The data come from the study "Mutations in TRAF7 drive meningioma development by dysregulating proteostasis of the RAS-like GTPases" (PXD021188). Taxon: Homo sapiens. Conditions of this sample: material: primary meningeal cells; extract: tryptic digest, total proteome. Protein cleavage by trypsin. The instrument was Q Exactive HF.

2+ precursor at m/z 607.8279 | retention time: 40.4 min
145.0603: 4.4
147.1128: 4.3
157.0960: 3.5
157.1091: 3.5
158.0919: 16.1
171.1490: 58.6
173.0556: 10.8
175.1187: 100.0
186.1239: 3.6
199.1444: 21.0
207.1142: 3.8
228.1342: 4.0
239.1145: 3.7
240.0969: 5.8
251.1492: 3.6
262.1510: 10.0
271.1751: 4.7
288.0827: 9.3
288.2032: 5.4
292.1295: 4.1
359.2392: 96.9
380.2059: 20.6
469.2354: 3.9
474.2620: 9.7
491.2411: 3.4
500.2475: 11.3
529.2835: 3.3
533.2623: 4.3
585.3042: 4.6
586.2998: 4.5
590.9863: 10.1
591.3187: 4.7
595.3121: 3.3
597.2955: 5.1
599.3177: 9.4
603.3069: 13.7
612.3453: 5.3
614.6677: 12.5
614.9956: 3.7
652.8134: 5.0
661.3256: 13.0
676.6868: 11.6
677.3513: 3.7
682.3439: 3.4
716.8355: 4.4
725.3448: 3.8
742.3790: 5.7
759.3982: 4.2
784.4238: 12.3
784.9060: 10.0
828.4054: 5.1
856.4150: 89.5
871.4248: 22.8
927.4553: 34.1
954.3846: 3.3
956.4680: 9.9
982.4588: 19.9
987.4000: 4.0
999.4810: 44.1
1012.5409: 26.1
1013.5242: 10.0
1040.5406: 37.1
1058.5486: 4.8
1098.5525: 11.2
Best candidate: VVQEREDALR
Confidence: very strong, 99%
Molecular formula: C50H87N17O18 | Theoretical neutral mass: 1213.6415 Da | Mass error: -0.2 ppm | Protein's organism: Homo sapiens
Peak annotations: 175.1187: y1+ | 359.2392: y3+ | 856.4150: b7+ | 171.1490: a2+ | 999.4810: y8-NH3+ | 1040.5406: b9+ | 927.4553: b8+ | 1012.5409: a9+ | 871.4248: y7-NH3+ | 199.1444: b2+ | 380.2059: y6++ | 158.0919: y1-NH3+ | 603.3069: y5+ | 500.2475: y8-NH3++ | 1098.5525: y9-NH3+ | 474.2620: y4+ | 599.3177: precursor-NH3++ | 742.3790: y6-NH3+ | 288.2032: y2+ | 612.3453: b5+ | 271.1751: y2-NH3+ | 585.3042: y5-H2O+ | 759.3982: y6+ | 228.1342: internal VQ | 157.1091: y1-H2O+ | 595.3121: b5-NH3+